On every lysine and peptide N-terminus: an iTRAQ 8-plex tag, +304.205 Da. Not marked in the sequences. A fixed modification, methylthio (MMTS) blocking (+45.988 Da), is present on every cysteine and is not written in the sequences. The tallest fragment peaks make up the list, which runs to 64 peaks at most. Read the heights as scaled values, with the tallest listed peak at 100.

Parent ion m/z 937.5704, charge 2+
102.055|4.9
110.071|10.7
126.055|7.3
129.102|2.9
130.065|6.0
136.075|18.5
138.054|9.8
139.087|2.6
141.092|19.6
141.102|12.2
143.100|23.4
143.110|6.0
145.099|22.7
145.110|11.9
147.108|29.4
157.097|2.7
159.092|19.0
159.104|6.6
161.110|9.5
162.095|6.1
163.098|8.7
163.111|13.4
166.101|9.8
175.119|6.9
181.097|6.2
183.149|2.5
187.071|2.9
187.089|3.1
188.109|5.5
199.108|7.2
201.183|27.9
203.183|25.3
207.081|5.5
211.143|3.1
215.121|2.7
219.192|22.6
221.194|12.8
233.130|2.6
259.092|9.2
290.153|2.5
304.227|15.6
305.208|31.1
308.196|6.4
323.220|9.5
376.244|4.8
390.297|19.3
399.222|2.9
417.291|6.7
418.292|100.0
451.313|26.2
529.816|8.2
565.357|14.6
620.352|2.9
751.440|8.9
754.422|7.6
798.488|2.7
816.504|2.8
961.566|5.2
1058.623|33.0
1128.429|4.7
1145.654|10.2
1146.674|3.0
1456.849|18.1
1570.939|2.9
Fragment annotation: {"451.313": "y1+ +K", "565.357": "y2+ +N", "751.440": "y3+ +W", "961.566": "y5+ +PL", "1058.623": "y6+ +P", "529.816": "y6++", "1145.654": "y7+ +S", "1456.849": "y10+ +PTI", "418.292": "b1+ +L", "816.504": "b5+", "798.488": "b5-H2O+", "390.297": "a1+", "308.196": "int PPL", "399.222": "int PTIS", "159.092": "imm. W", "305.208": "intact tag"}
Proposed peptides: {"LPTISPPLWNK": 0.99}
Modified residues: only the fixed ones | Intensity explained: 41% | Bonds covered: 7 of 10 | Peptide ends: one end was not made by the enzyme | Residues whose order the peaks leave open: P2-I4, P7-L8

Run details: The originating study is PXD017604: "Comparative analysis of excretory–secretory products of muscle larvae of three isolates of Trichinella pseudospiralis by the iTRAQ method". The origin of the sample is Trichinella pseudospiralis. The peptides come from proteins digested with trypsin. Measured on Q Exactive.